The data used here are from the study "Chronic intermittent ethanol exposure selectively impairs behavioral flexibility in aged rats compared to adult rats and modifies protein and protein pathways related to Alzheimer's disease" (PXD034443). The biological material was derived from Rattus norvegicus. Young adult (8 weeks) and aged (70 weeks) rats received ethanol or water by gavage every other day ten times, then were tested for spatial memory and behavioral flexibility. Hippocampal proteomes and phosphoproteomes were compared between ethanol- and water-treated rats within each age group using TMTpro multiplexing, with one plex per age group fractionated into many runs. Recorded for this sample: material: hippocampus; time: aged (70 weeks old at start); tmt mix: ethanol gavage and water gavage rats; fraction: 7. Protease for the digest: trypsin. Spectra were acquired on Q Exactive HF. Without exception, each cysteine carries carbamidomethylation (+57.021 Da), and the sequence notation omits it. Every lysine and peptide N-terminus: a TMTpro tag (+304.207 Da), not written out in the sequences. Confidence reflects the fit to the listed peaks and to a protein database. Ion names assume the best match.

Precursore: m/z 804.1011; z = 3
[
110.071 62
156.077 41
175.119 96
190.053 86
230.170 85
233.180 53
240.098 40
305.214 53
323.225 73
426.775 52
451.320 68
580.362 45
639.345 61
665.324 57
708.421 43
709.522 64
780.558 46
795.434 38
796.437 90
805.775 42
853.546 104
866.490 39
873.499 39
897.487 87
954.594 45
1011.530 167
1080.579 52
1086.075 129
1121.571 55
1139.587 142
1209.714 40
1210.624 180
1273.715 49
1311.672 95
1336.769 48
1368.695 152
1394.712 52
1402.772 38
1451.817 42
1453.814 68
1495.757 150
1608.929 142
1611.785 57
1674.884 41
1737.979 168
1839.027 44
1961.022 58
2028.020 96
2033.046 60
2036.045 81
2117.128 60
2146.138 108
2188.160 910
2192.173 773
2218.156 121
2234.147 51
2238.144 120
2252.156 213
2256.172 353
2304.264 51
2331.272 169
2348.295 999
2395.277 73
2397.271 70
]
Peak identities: b(15)-H2O 2218.156, y(1) 175.119, a(1) 709.522, y(5) 639.345, y(10)-NH3 1121.571, intact tag 305.214, b(2)^2+ 426.775, b(7)-CH4SO 1336.769, y(7) 795.434
Top hit: KDTM(ox)TAQNTGVSTLYR
Assignment confidence: 90%
Mods: oxidation on M4
Monoisotopic mass: 2409.2819 Da
Error: -0.2 ppm
Matched intensity: 8%
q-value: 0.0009
Precursor neutral mass: 2409.281 Da